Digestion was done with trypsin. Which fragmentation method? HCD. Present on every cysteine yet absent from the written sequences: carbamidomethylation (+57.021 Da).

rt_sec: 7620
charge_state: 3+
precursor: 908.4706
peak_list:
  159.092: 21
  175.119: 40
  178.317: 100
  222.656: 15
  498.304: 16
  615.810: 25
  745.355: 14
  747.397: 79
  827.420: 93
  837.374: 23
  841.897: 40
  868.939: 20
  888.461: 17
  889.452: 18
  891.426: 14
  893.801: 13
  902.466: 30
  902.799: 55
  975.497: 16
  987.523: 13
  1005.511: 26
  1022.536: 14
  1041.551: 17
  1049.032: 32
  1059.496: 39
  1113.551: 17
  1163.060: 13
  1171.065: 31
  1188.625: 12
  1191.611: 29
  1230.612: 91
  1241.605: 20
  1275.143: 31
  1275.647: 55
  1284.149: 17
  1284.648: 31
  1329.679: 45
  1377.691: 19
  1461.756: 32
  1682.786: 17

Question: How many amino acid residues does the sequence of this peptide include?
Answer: 23 residues long.

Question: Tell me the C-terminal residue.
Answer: R = arginine.

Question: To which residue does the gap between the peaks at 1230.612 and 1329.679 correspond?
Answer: Gap of 99.067 observed, consistent with residue mass 99.068 for valine (V).

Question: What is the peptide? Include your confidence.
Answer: ILRDEFNVGADVWSVTSFNELRR
Confidence in the match: 99%

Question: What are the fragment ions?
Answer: 159.092 immonium W | 175.119 y1 | 222.656 y3²⁺ | 498.304 b4 | 615.810 b11²⁺ | 747.397 y12²⁺ | 868.939 y15²⁺ | 888.461 b7 | 902.466 prec-H2O³⁺ | 902.799 prec-NH3³⁺ | 975.497 y17²⁺ | 987.523 b8 | 1005.511 y8-NH3 | 1022.536 y8 | 1049.032 y18²⁺ | 1113.551 y19²⁺ | 1171.065 y20²⁺ | 1191.611 y10-NH3 | 1230.612 b11 | 1275.143 b22²⁺ | 1275.647 b22²⁺ M+1 | 1329.679 b12 | 1377.691 y11-NH3

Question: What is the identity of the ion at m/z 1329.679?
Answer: The peak at m/z 1329.679 is assigned to b12, which represents the first 12 residues (ILRDEFNVGADV), charge 1+.

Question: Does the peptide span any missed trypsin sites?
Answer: Number missed: 2, directly after R3 and R22.

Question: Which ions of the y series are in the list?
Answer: y1, y3, y8, y12, y15, y17, y18, y19 and y20.

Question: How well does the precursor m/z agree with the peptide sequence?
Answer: The deviation from the calculated m/z of 908.4682 is +2.7 ppm.